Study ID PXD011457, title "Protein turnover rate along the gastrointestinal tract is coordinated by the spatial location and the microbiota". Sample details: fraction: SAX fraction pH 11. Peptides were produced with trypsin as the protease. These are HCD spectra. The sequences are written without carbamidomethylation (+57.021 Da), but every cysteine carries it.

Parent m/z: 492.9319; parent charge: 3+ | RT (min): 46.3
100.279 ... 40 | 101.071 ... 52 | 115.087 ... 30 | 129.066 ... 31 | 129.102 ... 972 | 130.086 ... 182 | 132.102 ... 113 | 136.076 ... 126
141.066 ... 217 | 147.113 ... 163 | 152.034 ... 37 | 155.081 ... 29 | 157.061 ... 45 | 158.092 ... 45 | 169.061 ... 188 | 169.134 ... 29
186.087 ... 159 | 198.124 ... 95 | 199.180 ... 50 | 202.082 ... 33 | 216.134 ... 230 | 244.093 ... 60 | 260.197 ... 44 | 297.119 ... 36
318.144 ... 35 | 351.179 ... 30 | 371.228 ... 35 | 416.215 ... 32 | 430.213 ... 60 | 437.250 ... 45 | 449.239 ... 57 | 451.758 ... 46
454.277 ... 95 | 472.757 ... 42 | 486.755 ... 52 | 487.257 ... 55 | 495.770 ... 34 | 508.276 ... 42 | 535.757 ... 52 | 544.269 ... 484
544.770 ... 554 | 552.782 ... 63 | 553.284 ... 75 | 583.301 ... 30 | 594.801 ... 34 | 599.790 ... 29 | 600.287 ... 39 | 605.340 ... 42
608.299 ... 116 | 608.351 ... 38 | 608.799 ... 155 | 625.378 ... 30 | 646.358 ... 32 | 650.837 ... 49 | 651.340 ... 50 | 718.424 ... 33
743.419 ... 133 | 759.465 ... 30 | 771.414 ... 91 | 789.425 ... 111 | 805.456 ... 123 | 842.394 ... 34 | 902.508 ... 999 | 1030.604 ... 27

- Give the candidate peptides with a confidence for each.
    ANSSSKPSLRPGYI [0.99]

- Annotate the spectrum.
  132.102: y1 +I
449.239: y4 +PGY
605.340: y5 +R
718.424: y6 +L
805.456: y7 +S
902.508: y8 +P
451.758: y8^2+
1030.604: y9 +K
646.358: y12^2+ +SSS
186.087: b2 +AN
169.061: b2-17
583.301: b12-17^2+
158.092: a2
487.257: p-17^3+
318.144: int(PGY)
454.277: int(PSLR)
608.351: int(PSLRPG)
136.076: imm Y

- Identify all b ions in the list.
  b2.

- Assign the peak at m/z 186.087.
  Ion: b2. m/z: 186.087. Corresponds to the first 2 residues (AN), charge 1+.

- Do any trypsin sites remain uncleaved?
  Missed sites: 0.

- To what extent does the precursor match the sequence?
  The computed m/z is 492.9317; the error is therefore +0.4 ppm.